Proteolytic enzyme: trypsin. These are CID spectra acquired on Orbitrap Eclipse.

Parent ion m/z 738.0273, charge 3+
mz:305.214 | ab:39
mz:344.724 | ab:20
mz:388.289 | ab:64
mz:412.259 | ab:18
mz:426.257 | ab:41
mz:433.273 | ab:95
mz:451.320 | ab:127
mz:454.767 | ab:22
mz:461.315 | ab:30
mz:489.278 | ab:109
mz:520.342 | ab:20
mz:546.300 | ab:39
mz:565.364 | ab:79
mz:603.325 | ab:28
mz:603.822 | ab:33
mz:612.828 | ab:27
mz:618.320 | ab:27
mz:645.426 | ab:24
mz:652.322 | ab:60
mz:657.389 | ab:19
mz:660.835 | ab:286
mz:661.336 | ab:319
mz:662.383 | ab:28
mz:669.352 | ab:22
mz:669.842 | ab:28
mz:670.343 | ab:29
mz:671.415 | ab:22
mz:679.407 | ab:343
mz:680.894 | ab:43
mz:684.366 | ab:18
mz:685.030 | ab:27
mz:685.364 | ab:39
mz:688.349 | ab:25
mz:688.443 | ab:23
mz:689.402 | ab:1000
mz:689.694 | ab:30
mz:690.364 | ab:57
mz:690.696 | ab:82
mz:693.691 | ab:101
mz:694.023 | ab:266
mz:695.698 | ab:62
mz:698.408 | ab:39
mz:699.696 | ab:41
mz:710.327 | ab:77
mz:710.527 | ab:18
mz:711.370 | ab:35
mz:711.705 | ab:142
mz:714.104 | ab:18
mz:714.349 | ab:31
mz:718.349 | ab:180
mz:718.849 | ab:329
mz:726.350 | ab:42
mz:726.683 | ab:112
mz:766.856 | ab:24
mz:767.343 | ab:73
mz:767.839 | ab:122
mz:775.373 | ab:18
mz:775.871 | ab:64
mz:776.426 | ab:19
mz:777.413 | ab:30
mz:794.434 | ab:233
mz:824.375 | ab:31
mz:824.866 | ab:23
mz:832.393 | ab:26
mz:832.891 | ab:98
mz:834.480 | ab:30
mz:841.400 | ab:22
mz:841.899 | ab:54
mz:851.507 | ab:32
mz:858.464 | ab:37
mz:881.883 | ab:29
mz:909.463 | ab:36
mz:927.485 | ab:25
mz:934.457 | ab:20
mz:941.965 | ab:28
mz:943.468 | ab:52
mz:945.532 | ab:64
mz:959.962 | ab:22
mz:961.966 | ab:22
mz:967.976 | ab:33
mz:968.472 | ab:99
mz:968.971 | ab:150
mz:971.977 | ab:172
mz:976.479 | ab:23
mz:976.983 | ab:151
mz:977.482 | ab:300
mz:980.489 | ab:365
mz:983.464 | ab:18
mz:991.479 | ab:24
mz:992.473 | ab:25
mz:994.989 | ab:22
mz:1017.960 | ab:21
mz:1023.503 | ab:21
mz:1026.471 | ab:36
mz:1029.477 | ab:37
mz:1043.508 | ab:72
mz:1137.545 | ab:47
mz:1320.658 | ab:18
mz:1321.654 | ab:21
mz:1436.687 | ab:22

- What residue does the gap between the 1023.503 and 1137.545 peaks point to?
  Observed difference: 114.042. Matching residue: asparagine (N). Residue mass: 114.043.

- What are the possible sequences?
  [TMTpro]-RNLYGS[Phospho]NNDDNNK[TMTpro] (prob. 99%)

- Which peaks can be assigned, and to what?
  y_1	451.320
y_2	565.364
y_3	679.407
y_4	794.434
y_5	909.463
y_6	1023.503
y_7	1137.545
b_1	461.315
b_3	688.443
b_3++	344.724
b_4	851.507
b_4++	426.257
b_5++	454.767
b_10++	767.343
y_3-NH3	662.383
y_4-H2O	776.426
y_4-NH3	777.413
b_3-NH3	671.415
b_4-NH3	834.480
b_6-H3PO4++	489.278
b_7-H3PO4++	546.300
b_8-H3PO4++	603.325
b_9-H3PO4	1320.658
b_9-H3PO4++	660.835
b_10-H3PO4++	718.349
b_11-H3PO4++	775.373
b_12-H3PO4++	832.393
tag ion	305.214
b_8-H3PO4++ iso1	603.822
b_9-H3PO4++ iso1	661.336
b_10++ iso1	767.839
b_9-H3PO4 iso1	1321.654

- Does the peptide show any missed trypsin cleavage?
  Yes; the enzyme missed 1, after R1.

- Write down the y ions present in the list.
  y1, y2, y3, y4, y5, y6 and y7.